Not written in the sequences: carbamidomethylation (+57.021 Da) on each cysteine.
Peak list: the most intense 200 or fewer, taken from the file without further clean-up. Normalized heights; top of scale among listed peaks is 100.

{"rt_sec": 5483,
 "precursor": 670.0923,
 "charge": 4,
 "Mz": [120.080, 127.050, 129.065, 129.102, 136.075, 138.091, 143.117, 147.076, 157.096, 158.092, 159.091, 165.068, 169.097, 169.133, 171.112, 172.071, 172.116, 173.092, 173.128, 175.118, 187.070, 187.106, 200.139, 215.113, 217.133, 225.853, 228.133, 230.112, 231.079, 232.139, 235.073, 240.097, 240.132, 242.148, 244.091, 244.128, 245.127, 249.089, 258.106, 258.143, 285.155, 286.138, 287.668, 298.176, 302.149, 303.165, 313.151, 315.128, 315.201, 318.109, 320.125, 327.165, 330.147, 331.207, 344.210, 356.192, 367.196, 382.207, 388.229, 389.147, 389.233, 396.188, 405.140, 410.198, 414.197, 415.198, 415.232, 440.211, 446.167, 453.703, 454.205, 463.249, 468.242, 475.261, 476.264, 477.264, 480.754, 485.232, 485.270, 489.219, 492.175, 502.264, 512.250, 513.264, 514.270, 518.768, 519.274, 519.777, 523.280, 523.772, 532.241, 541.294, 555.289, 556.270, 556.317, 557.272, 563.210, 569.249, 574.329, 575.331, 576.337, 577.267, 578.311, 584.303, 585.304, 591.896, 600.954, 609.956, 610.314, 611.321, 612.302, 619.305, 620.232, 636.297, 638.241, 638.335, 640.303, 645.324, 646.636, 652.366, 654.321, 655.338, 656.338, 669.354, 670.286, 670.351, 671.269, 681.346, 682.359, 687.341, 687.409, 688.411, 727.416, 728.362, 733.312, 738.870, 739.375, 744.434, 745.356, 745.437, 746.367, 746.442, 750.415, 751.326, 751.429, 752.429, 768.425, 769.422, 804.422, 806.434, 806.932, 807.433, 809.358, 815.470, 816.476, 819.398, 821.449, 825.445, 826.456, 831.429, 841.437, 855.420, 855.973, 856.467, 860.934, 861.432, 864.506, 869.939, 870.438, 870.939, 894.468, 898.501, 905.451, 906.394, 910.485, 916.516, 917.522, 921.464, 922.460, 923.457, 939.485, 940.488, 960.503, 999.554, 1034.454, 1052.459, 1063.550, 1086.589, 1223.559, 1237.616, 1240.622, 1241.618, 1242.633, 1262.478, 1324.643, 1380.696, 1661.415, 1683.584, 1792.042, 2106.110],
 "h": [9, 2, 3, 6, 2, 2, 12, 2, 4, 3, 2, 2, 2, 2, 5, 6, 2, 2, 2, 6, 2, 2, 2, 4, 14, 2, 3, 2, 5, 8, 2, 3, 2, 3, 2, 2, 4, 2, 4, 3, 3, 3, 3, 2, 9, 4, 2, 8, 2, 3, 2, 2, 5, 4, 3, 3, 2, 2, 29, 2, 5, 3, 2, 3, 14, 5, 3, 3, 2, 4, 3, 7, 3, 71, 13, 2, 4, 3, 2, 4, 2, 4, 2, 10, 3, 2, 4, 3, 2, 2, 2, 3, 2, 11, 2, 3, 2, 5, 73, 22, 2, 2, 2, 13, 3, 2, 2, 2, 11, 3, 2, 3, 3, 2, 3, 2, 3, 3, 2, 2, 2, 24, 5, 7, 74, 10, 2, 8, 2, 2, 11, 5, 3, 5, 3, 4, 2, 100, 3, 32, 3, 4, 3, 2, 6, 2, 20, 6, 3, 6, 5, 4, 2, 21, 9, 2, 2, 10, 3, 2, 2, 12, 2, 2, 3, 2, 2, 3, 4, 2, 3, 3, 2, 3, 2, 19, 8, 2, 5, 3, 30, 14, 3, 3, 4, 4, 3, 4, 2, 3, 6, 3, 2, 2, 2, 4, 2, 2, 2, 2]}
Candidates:
1) VGEQVAAIGNPFGLSSSM(ox)TAGIVSGVGR, very high
Chemical formula: C114H189N33O39S; Calculated mass: 2676.3541 Da
Assigned peaks:
m/z 120.080: imm(F)
m/z 129.065: internal-AG
m/z 129.102: a(2)+
m/z 143.117: internal-VA-CO
m/z 157.096: b(2)+
m/z 158.092: y(1)-NH3+
m/z 169.097: internal-VS-H2O
m/z 171.112: internal-VA
m/z 172.071: internal-GN
m/z 173.092: internal-TA
m/z 175.118: y(1)+
m/z 187.070: internal-GE
m/z 187.106: internal-VS
m/z 200.139: internal-QV-CO
m/z 215.113: y(2)-NH3+
m/z 217.133: internal-PF-CO
m/z 228.133: internal-QV
m/z 230.112: internal-TAG
m/z 231.079: internal-M(ox)T-H2O
m/z 232.139: y(2)+
m/z 235.073: internal-SM(ox)
m/z 240.097: internal-EQ-H2O
m/z 242.148: internal-VAA
m/z 244.128: internal-VSG
m/z 245.127: internal-PF
m/z 249.089: internal-M(ox)T
m/z 258.106: internal-EQ
m/z 258.143: a(3)+
m/z 285.155: internal-IGN
m/z 286.138: b(3)+
m/z 287.668: y(6)++
m/z 302.149: internal-PFG
m/z 315.128: internal-GEQ
m/z 320.125: internal-M(ox)TA
m/z 331.207: y(3)+
m/z 344.210: y(7)++
m/z 356.192: internal-AIGN
m/z 382.207: internal-IGNP
m/z 388.229: y(4)+
m/z 389.233: y(4)+ isotope
m/z 396.188: b(4)-H2O+
m/z 414.197: b(4)+
m/z 415.198: b(4)+ isotope
m/z 415.232: internal-PFGL
m/z 475.261: y(5)+
m/z 476.264: y(5)+ isotope
m/z 477.264: y(5)+ 2nd isotope
m/z 485.270: a(5)+
m/z 502.264: internal-PFGLS
m/z 513.264: b(5)+
m/z 514.270: b(5)+ isotope
m/z 523.280: y(11)-H2O++
m/z 556.317: y(6)-H2O+
m/z 574.329: y(6)+
m/z 575.331: y(6)+ isotope
m/z 576.337: y(6)+ 2nd isotope
m/z 584.303: b(6)+
m/z 585.304: b(6)+ isotope
m/z 619.305: y(13)++
m/z 645.324: y(27)++++
m/z 655.338: b(7)+
m/z 656.338: b(7)+ isotope
m/z 687.409: y(7)+
m/z 688.411: y(7)+ isotope
m/z 738.870: y(16)-H2O++
m/z 739.375: y(16)-H2O++ isotope
m/z 744.434: y(8)+
m/z 745.437: y(8)+ isotope
m/z 746.442: y(8)+ 2nd isotope
m/z 750.415: b(8)-H2O+
m/z 768.425: b(8)+
m/z 769.422: b(8)+ isotope
m/z 815.470: y(9)+
m/z 816.476: y(9)+ isotope
m/z 825.445: b(9)+
m/z 826.456: b(9)+ isotope
m/z 860.934: y(18)-H2O++
m/z 861.432: y(18)-H2O++ isotope
m/z 869.939: y(18)++
m/z 870.438: y(18)++ isotope
m/z 870.939: y(18)++ 2nd isotope
m/z 898.501: y(10)-H2O+
m/z 916.516: y(10)+
m/z 917.522: y(10)+ isotope
m/z 922.460: b(10)-NH3+
m/z 923.457: b(10)-NH3+ isotope
m/z 939.485: b(10)+
m/z 940.488: b(10)+ isotope
m/z 999.554: y(11)-CH4SO+
m/z 1063.550: y(11)+
m/z 1086.589: y(12)-CH4SO+
m/z 1237.616: y(13)+
m/z 1240.622: b(13)+
m/z 1241.618: b(13)+ isotope
m/z 1324.643: y(14)+

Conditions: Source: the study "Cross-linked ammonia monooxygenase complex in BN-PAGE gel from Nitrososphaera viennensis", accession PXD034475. organism=Nitrososphaera viennensis EN76. The protease used was trypsin. Recorded with HCD fragmentation (instrument: Q Exactive HF).